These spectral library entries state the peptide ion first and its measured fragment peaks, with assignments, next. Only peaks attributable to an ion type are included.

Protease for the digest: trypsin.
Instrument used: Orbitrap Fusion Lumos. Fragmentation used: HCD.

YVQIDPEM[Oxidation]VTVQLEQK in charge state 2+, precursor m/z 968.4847
214.154 12 internal QI-CO
228.133 11 internal VQ
235.143 54 a2+
242.148 9 internal QI
258.143 8 y2-NH3+
263.137 32 b2+
275.170 9 y2+
357.175 28 internal QID
374.136 14 internal PEM[Oxidation]
386.201 10 y3-H2O+
391.196 88 b3+
404.212 7 y3+
473.204 11 internal PEM[Oxidation]V
504.279 7 b4+
517.296 18 y4+
619.305 9 b5+
627.340 11 y5-H2O+
628.328 10 y5-NH3+
645.353 31 y5+
659.336 20 y11++
744.421 20 y6+
828.416 10 y14-H2O++
845.468 31 y7+
944.535 15 y8+
1027.571 8 y9-CH4SO+
1091.569 10 y9+
1253.666 72 y11-CH4SO+
1317.663 100 y11+
1368.692 33 y12-CH4SO+
1432.691 48 y12+
1481.776 11 y13-CH4SO+
1545.773 19 y13+
Confidence: very high

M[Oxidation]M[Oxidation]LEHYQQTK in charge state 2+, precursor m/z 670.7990
129.101 9 y1-H2O+
147.112 11 y1+
230.149 7 y2-H2O+
231.079 21 b2-CH4SO+
248.159 23 y2+
295.077 23 b2+
344.162 16 b3-CH4SO+
358.207 8 y3-H2O+
359.191 9 y3-NH3+
376.217 10 y3+
402.702 7 y6++
408.160 8 b3+
486.265 7 y4-H2O+
487.249 10 y4-NH3+
504.275 15 y4+
523.765 11 y8++
537.203 7 b4+
565.283 6 y9-CH4SO++
597.282 8 y9++
610.263 7 b5-CH4SO+
638.800 100 p-CH4SO++
667.338 31 y5+
674.261 8 b5+
773.325 8 b6-CH4SO+
804.396 44 y6+
901.384 13 b7-CH4SO+
915.426 8 y7-H2O+
933.438 37 y7+
1029.445 9 b8-CH4SO+
1046.521 40 y8+
Confidence: very high

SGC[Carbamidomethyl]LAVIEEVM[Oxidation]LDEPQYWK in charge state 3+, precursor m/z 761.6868
159.090 19 imm(W)
215.137 24 internal IE-CO
226.117 30 internal PQ
243.132 32 internal IE
259.091 22 internal EE
261.125 16 internal M[Oxidation]L
305.089 60 b3+
333.190 38 y2+
345.157 14 internal C[Carbamidomethyl]LA
372.173 34 internal IEE
376.151 14 internal EVM[Oxidation]
389.179 19 internal PQY
418.171 15 b4+
471.198 20 b5-H2O+
471.241 15 internal VIEE
489.210 66 b5+
496.251 35 y3+
505.194 21 internal EEVM[Oxidation]
588.278 58 b6+
721.362 100 y5+
830.397 15 b8+
832.389 20 y6-H2O+
850.404 28 y6+
959.443 25 b9+
965.430 98 y7+
1078.511 76 y8+
1161.549 42 y9-CH4SO+
1225.545 47 y9+
Confidence: very high